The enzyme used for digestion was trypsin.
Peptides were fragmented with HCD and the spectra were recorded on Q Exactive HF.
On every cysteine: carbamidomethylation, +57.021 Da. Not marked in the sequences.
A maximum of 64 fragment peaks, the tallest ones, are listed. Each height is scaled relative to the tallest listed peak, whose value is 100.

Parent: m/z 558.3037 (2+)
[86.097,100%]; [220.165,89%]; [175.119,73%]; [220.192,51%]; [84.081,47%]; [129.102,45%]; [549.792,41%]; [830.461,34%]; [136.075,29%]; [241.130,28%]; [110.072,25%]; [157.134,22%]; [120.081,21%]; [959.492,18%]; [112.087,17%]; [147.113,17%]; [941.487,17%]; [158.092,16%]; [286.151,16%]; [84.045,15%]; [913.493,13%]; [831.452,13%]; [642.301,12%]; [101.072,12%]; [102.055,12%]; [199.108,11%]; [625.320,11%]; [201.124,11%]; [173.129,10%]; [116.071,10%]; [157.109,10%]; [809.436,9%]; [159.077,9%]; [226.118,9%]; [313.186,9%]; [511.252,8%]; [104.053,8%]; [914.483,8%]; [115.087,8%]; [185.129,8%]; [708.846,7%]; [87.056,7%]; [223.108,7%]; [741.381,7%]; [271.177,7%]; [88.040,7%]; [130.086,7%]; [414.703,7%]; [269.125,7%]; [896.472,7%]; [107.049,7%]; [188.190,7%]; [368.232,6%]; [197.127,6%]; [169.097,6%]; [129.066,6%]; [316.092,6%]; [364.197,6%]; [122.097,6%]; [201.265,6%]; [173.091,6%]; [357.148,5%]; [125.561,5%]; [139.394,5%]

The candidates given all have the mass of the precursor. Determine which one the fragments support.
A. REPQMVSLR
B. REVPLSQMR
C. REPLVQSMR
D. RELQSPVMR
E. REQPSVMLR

Best fit: A
Matched fragment ions of the b and y series: 9 for A, 5 for B, 5 for C, 5 for D and 7 for E.

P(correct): 99%
Marked peaks:
84.045  immonium E-H2O
86.097  immonium L/I
101.072  immonium Q
102.055  immonium E
104.053  immonium M
112.087  immonium R-NH3
157.109  y1-H2O
158.092  y1-NH3
175.119  y1
269.125  b2-NH3
271.177  y2-NH3
286.151  b2
414.703  b7++
511.252  b4
549.792  precursor-NH3++
642.301  b5
741.381  b6
830.461  y7
913.493  a8
941.487  b8
959.492  y8